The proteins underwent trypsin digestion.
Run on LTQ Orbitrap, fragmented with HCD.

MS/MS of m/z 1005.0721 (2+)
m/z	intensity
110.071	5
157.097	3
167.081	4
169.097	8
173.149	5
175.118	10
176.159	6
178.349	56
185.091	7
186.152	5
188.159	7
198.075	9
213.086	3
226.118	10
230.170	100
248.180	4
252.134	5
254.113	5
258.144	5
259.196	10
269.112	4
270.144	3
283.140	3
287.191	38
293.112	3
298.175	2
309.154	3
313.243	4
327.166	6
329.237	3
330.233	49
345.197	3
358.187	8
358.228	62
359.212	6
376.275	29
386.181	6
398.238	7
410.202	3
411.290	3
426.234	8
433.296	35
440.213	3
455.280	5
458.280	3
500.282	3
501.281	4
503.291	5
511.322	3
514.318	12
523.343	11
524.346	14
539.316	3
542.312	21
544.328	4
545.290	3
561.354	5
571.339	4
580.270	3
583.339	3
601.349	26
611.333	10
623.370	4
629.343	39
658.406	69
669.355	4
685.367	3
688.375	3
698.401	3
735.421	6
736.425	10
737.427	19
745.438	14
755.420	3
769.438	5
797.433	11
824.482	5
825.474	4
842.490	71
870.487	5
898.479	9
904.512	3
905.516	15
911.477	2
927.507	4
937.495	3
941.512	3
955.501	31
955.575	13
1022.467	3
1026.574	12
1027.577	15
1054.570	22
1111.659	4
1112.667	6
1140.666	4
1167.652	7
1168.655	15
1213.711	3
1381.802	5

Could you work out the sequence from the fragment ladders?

The precursor is at m/z 1005.0721, its charge is 2+, and its neutral mass is 2008.130 Da.

Take water plus a proton (19.018) as the start and read the y series from the C-terminus:
y1 376.275: +357.257 = K(+229.16)
y2 433.296: +57.021 = G
y3 561.354: +128.058 = Q
y4 658.406: +97.052 = P
y5 745.438: +87.032 = S
y6 842.490: +97.052 = P
y7 955.575: +113.085 = L/I
y? 1111.659: +156.084 = perhaps R, or G + V (order unknown)
Whole peptide (MH+) minus the last y ion: 897.48 = an unread stretch

Reading from the N-terminal end, the b series starts at a proton (1.007):
b1 287.191: +286.184 = G with the terminal +229.16
b2 358.228: +71.037 = A
b3 455.280: +97.052 = P
b4 542.312: +87.032 = S
b5 629.343: +87.031 = S
b7 797.433: +168.090 = perhaps A + P (order unknown)
b8 898.479: +101.046 = T
b9 955.501: +57.022 = G
b10 1054.570: +99.069 = V
b11 1167.652: +113.082 = L/I

Sequence with mass gaps: (+229.16)-GAPSS<gap 168.090>TGVLPSPQGK(+229.16). L = Leu or Ile.

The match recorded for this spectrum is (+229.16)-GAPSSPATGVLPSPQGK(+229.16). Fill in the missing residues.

PA weighs 168.090, for the gap of 168.090.
The whole peptide comes to 2008.136 Da, against 2008.130 measured.

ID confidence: confident
Fragment matches: 230.170 tag ion, 842.490 y6, 658.406 y4, 358.228 b2, 330.233 a2, 629.343 b5, 287.191 b1, 433.296 y2, 955.501 b9, 376.275 y1, 601.349 a5, 1054.570 b10, 542.312 b4, 1027.577 a10 13C, 745.438 y5, 955.575 y7, 514.318 a4, 1026.574 a10, 797.433 b7, 226.118 internal PQ, 611.333 b5-H2O, 259.196 a1, 898.479 b8, 426.234 internal PATGV, 169.097 internal AP, 1167.652 b11, 185.091 internal PS, 327.166 internal PATG, 561.354 y3, 455.280 b3, 258.144 internal TGV, 252.134 internal PAT-H2O, 870.487 a8, 824.482 y6-H2O, 769.438 a7, 544.328 y3-NH3, 927.507 a9, 1111.659 y9, 167.081 internal PS-H2O, 440.213 internal PSSPA, 157.097 internal GV, 410.202 internal PSPQ, 270.144 internal PAT, 539.316 internal PATGVL, 283.140 internal PQG, 937.495 b9-H2O, 298.175 internal LPS